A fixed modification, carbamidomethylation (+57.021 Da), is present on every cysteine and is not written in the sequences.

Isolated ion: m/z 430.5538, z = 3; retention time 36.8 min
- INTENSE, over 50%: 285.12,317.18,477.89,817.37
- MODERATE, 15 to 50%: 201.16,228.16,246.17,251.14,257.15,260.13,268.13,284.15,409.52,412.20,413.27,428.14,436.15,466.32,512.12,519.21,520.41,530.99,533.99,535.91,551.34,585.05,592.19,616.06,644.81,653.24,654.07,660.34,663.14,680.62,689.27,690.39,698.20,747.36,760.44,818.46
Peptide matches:
1. GMFHGPAFQGIK, probability 99%
Calculated mass: 1288.6387 Da
Precursor error: +0.7 ppm
Explained intensity: 33%
Cleavages seen: 7 of 11
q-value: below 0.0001
Source protein: Polyketide synthase PksJ (pksJ, P40806)
Location: 2530-2541
Organism: Bacillus subtilis
Observed mass: 1288.640 Da
Residues whose order the peaks leave open: G1-M2, P6-A7, F8-Q9, I11-K12
Labelled peaks:
317.18 → y3
817.37 → y8
477.89 → y9(2+)
260.13 → y2
551.34 → y10(2+)
592.19 → y5
818.46 → y8 M+1
409.52 → y8(2+)
760.44 → y7
698.20 → b7
512.12 → b5-18

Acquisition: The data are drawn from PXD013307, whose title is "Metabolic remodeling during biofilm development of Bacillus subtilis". The sample was obtained from Bacillus subtilis subsp. subtilis NCIB 3610 = ATCC 6051 = DSM 10. Sample conditions: strain: NCIB 3610; material: pellicle biofilm cells; time: 32 h. The protease used was trypsin. Peptide fragmentation: HCD. Low-resolution MS/MS; allow 0.5 m/z on fragment masses.